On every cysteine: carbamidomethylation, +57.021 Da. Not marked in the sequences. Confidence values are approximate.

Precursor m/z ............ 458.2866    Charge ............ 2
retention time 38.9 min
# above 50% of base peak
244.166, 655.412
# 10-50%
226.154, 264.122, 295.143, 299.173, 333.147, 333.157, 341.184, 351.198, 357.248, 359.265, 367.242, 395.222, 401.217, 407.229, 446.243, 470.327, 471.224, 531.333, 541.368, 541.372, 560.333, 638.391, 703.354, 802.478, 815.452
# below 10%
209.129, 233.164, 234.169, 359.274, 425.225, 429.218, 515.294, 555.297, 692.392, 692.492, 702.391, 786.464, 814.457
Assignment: LFNALLPK
Confidence in the match: very high, 99%
Other contenders: none found
Monoisotopic mass: 914.5589 Da
Precursor error: -0.3 ppm
Intensity explained: 50%
Bond coverage: 6 of 7
Protein match: UDP-N-acetylmuramoyl-L-alanyl-D-glutamate--2,6-diaminopimelate ligase (murE, Q57C73)
Residues: 220-227
Residues the ladder does not order: P7-K8
What each peak is: y6 655.412 | y2 244.166 | y7 802.478 | y4 470.327 | int. FNA 333.157 | y5 541.372 | y3 357.248 | b4 446.243 | y6-NH3 638.391 | y2-H2O 226.154 | b4-NH3 429.218 | a2 233.164

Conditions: The biological material was derived from Brucella abortus. The study characterises Mpc, a lipid transport complex with homology to the Mla and Pqi systems, in Brucella abortus, looking at its roles in envelope stress tolerance, macrophage survival and outer membrane vesicle lipid composition. This proteomics dataset is a Strep-tag pull-down of MpcA from a strain carrying chromosomal MpcA-StrepTag, used to identify its interaction partners. Conditions of this sample: material: cell lysate; extract: Strep-tag affinity pull-down of MpcA (MagStrep XT beads). enzyme=trypsin. Instrument = timsTOF Pro.